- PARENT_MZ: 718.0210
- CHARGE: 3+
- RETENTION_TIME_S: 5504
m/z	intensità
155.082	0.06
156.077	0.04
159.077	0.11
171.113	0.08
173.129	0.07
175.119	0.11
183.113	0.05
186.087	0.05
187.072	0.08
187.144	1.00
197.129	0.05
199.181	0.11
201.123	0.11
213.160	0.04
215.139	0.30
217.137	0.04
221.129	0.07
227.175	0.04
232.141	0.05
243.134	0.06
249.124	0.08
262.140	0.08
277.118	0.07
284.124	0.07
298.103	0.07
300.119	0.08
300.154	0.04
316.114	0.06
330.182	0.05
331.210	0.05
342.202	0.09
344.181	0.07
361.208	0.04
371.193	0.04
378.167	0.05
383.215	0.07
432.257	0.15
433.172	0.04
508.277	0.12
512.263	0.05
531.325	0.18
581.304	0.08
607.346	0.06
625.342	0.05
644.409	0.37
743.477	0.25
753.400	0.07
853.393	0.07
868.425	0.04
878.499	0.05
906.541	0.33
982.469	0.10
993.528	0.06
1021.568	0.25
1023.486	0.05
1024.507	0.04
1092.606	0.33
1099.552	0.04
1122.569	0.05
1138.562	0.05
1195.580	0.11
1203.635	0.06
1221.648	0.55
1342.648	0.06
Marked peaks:
175.119 y1
383.215 y3
512.263 y4
625.342 y5
753.400 y6
868.425 y7
982.469 y8
1138.562 y10
1195.580 y11
1342.648 y12
201.123 b2
183.113 b2-H2O
330.182 b3-H2O
173.129 a2
Interpretation: VTFEYGLFGGVNDQLEHAR
Conf.: probable
Mods: none
Elemental formula: C97H142N26O30
Error: +1.2 ppm
Explained intensity: 14%
Neutral mass: 2151.041 Da
Residues whose order the peaks leave open: V1-T2, F3-L7, G10-V11, H17-A18
Looks chimeric with: TIEADYVLVTVGR (2+), giving b2 215.139, y2 232.141, y3 331.210, b3 344.181, y4 432.257, y5 531.325, y6 644.409, y7 743.477, y8 906.541, y9 1021.568, y10 1092.606, y11 1221.648

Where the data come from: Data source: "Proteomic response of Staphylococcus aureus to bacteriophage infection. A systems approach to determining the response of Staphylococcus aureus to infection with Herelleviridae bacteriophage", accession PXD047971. Sample source (organism): Staphylococcus aureus. Conditions of this sample: strain: SA191REV (sequence type 239); material: cells; medium: LB. Enzyme: trypsin. The measurements were made on Q Exactive HF.